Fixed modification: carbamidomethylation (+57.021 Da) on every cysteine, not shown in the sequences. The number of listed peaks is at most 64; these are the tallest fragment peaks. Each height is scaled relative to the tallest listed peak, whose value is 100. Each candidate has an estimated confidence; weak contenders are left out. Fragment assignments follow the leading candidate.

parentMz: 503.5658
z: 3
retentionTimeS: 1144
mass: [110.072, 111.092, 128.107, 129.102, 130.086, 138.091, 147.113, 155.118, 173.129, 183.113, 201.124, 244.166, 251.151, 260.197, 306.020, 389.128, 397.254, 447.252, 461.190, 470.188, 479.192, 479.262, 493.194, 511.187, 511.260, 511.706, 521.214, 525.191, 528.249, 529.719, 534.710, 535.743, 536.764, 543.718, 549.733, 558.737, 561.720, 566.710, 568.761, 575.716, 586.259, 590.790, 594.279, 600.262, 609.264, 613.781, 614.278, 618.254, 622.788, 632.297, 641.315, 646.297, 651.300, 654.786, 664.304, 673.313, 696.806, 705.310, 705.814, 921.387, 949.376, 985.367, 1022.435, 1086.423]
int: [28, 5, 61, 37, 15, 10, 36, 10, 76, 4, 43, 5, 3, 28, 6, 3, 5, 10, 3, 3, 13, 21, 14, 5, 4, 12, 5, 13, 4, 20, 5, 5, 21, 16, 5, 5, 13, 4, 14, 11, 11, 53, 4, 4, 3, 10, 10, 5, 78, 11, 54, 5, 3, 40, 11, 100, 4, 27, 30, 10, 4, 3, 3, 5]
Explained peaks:
110.072 H immonium
129.102 y1-18
130.086 y1-17
147.113 y1
173.129 a2
183.113 b2-18
201.124 b2
260.197 y2
389.128 internal TGDD
397.254 y3
470.188 b5-18
536.764 y9-64^2
568.761 y9^2
622.788 y11-64^2
654.786 y11^2
673.313 y12-64^2
705.310 y12^2
705.814 y12^2 13C
Peptide call: VTGDDSM[Oxidation]RM[Oxidation]SHLK
Est. probability: 0.99
Mods: oxidation on M7 and oxidation on M9; Molecular formula: C59H101N19O23S2; Monoisotopic mass: 1507.6759 Da; Share of listed intensity explained: 54%; Cleavages seen: 6 of 12; Source protein: Filamin-A (FLNA, P21333); Taxon: Homo sapiens

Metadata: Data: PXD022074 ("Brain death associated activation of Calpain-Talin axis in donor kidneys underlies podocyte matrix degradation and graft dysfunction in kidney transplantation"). Sample origin: Homo sapiens. Peptides were generated by digestion with trypsin. Source instrument: Q Exactive HF.